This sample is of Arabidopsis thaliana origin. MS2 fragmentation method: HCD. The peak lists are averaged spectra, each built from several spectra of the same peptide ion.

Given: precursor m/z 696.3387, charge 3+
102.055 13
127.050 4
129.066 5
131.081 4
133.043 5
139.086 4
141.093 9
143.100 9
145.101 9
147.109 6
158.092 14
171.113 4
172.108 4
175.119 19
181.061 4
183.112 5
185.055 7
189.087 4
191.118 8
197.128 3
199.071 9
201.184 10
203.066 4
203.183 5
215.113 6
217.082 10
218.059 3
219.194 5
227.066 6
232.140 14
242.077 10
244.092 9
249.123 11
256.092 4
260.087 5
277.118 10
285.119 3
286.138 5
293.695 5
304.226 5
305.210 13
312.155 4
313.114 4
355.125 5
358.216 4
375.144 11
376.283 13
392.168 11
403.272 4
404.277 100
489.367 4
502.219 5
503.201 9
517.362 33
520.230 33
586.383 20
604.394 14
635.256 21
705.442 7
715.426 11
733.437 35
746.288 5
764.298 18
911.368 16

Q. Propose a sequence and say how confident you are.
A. (itraq8)-VISELGDSAFEDQC(cam)GR
Match confidence: firm, 99%

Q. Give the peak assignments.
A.
* 102.055 = imm E
* 133.043 = imm C(cam)
* 158.092 = y1-NH3+
* 171.113 = internal LG
* 175.119 = y1+
* 185.055 = internal DS-H2O
* 189.087 = internal SE-CO
* 199.071 = internal SE-H2O
* 203.066 = internal DS
* 215.113 = y2-NH3+
* 217.082 = internal SE
* 218.059 = internal C(cam)G
* 232.140 = y2+
* 242.077 = internal GDS-H2O
* 244.092 = internal DQ
* 249.123 = internal FE-CO
* 260.087 = internal GDS
* 277.118 = internal FE
* 286.138 = internal LGD
* 305.210 = tag ion
* 375.144 = y3-NH3+
* 376.283 = a1+
* 392.168 = y3+
* 404.277 = b1+
* 489.367 = a2+
* 502.219 = y4-H2O+
* 503.201 = y4-NH3+
* 517.362 = b2+
* 520.230 = y4+
* 586.383 = b3-H2O+
* 604.394 = b3+
* 635.256 = y5+
* 705.442 = a4+
* 715.426 = b4-H2O+
* 733.437 = b4+
* 746.288 = y6-H2O+
* 764.298 = y6+
* 911.368 = y7+

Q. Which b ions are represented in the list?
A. b1, b2, b3 and b4.